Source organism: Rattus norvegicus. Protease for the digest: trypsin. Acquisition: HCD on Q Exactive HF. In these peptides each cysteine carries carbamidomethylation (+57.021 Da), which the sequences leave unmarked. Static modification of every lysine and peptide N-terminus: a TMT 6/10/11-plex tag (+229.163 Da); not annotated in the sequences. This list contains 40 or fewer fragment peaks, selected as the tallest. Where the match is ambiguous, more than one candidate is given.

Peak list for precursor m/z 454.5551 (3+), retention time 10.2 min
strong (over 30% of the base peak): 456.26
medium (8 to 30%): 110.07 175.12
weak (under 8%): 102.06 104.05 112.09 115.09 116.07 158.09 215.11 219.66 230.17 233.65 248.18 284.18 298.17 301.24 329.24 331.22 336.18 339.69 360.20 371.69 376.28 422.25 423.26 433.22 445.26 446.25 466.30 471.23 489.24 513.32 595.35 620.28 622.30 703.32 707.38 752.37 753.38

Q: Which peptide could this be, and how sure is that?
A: VHEM[Oxidation]MEANR (prob. 0.99)

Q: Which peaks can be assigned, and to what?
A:
imm. E: 102.06
imm. M: 104.05
imm. H: 110.07
imm. R-17: 112.09
y1-17: 158.09
y1: 175.12
cleaved tag: 230.17
b2^2: 233.65
b3^2: 298.17
a1: 301.24
b1: 329.24
y3: 360.20
b4^2: 371.69
parent-64^3: 433.22
b2: 466.30
y4-18: 471.23
y4: 489.24
b3: 595.35
y5: 620.28
y6-64: 703.32

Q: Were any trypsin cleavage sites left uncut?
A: Missed cleavages: none.

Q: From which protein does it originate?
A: Plexin-B2 (Plxnb2, A6K7K6), residues 320 to 328.

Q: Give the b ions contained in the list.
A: b1, b2, b3 and b4.

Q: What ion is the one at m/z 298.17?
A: m/z 298.17 is identified as b3^2, representing the first 3 residues (VHE), charge 2+.